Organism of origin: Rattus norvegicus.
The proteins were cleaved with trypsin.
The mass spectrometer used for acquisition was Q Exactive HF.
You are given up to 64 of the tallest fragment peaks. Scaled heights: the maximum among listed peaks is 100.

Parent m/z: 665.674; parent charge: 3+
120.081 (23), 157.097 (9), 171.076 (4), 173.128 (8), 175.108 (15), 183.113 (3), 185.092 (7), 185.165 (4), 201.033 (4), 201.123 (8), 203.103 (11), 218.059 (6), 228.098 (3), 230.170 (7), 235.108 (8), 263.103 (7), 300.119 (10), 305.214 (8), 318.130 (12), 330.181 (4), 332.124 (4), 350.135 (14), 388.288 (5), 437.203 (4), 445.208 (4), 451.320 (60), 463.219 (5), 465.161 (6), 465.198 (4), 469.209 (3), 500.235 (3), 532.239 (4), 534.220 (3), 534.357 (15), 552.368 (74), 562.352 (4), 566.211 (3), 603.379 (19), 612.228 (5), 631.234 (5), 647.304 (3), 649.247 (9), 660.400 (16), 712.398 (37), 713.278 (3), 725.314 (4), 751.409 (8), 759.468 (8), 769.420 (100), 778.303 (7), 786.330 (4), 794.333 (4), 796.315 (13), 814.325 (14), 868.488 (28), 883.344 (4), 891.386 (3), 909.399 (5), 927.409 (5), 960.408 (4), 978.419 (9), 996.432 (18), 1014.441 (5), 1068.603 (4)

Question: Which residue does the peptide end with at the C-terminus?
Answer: Lysine, written K.

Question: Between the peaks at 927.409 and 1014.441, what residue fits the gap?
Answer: A residue mass of 87.032, that of serine (S), matches the observed gap of 87.032.

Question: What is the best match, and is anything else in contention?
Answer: TTDFSDFLSIVGC[Carbamidomethyl]TK[TMTpro]
Posterior probability: 99%

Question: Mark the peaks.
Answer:
- 451.320: y1
- 552.368: y2
- 712.398: y3
- 769.420: y4
- 868.488: y5
- 1068.603: y7
- 203.103: b2
- 318.130: b3
- 465.198: b4
- 814.325: b7
- 927.409: b8
- 1014.441: b9
- 534.357: y2-H2O
- 751.409: y4-H2O
- 185.092: b2-H2O
- 300.119: b3-H2O
- 534.220: b5-H2O
- 649.247: b6-H2O
- 796.315: b7-H2O
- 909.399: b8-H2O
- 996.432: b9-H2O
- 175.108: a2
- 437.203: a4
- 786.330: a7
- 157.097: VG internal
- 173.128: LS-CO internal
- 183.113: LS-H2O internal
- 201.123: LS internal
- 218.059: GC[Carbamidomethyl] internal
- 235.108: FS internal
- 263.103: DF internal
- 332.124: DFS-H2O internal
- 350.135: DFS internal
- 463.219: SDFL internal
- 465.161: DFSD internal
- 120.081: imm. F
- 305.214: whole tag

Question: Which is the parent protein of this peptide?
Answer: Cysteine and histidine-rich domain-containing protein 1 (Chordc1, D4A4T9), residues 47 to 61.

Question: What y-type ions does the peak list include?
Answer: y1, y2, y3, y4, y5 and y7.

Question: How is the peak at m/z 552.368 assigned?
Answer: The m/z 552.368 peak is y2, meaning the last 2 residues (TK), charge 1+.

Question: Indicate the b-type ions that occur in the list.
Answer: b2, b3, b4, b7, b8 and b9.